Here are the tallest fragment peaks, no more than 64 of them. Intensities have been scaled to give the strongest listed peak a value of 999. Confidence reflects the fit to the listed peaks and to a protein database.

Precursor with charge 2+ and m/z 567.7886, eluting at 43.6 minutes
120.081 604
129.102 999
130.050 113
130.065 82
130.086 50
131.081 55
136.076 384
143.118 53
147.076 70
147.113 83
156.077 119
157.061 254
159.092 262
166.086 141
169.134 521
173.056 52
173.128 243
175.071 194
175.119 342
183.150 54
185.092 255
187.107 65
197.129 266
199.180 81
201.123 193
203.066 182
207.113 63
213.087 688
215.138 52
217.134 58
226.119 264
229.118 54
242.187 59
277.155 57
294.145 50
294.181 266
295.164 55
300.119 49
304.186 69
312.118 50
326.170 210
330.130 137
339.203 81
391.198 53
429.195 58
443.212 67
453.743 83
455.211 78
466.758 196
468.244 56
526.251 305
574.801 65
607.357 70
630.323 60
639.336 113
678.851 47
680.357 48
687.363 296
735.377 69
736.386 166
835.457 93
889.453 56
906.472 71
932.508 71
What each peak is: 166.09 [y1]; 294.18 [y2]; 736.39 [y6]; 835.46 [y7]; 932.51 [y8]; 466.76 [y8 2+]; 203.07 [b2]; 300.12 [b3]; 277.16 [y2-NH3]; 175.07 [a2]; 120.08 [immonium F]
Best hit: SDPVEEAIKF
Chance of being right: 99%
Modifications: none
Molecular formula: C51H79N11O18
Explained intensity: 20%
Bond coverage: 5 of 9
Protein match: Peroxisomal bifunctional enzyme (Ehhadh, Q9DBM2)
Location: 173-182
Precursor neutral mass: 1133.563 Da
Cleavage: one end was not made by the enzyme

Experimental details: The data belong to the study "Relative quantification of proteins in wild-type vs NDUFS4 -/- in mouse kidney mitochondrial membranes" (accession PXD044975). Sample from Mus musculus. Recorded for this sample: material: kidney mitochondrial membranes; genotype: wild type; health: healthy; time: age 4-5 weeks. Digestion: trypsin. Instrument and fragmentation method: Q Exactive HF, HCD.